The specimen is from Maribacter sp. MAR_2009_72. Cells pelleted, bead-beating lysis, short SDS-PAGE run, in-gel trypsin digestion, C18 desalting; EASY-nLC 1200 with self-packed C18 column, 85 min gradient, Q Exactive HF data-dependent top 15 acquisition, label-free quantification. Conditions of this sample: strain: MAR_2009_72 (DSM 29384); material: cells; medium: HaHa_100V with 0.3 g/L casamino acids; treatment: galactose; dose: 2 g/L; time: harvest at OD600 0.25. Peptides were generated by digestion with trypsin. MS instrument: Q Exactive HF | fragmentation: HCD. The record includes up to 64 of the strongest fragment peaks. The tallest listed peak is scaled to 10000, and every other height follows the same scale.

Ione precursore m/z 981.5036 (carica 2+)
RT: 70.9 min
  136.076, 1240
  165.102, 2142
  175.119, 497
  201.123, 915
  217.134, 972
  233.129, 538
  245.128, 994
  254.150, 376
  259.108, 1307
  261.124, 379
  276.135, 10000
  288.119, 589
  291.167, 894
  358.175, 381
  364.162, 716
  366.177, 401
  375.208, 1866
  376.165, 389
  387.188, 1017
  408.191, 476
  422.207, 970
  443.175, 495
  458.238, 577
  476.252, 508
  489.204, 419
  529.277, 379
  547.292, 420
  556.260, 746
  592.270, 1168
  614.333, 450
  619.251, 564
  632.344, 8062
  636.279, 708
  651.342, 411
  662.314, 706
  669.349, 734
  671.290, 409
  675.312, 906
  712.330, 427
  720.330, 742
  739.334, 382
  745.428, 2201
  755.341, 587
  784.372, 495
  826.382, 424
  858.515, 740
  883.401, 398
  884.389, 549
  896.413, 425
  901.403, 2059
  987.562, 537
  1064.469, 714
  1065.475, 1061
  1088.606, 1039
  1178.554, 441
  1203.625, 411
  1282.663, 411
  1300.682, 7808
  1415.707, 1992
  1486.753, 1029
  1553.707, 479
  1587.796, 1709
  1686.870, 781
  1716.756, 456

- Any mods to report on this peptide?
  The answer is no.

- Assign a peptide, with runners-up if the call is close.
  FQVTADPDTEILPLMGSK [0.90]

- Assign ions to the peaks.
  - 201.123: internal-VT
- 259.108: b2-NH3
- 276.135: b2
- 288.119: internal-TAD
- 291.167: y3
- 358.175: b3-NH3
- 375.208: b3
- 387.188: internal-VTAD
- 422.207: y4
- 443.175: internal-PDTE
- 458.238: b4-H2O
- 476.252: b4
- 529.277: b5-H2O
- 547.292: b5
- 556.260: internal-PDTEI
- 614.333: y6-H2O
- 632.344: y6
- 662.314: b6
- 669.349: internal-PDTEIL
- 745.428: y7
- 858.515: y8
- 987.562: y9
- 1088.606: y10
- 1203.625: y11
- 1282.663: y12-H2O
- 1300.682: y12
- 1415.707: y13
- 1486.753: y14
- 1587.796: y15
- 1686.870: y16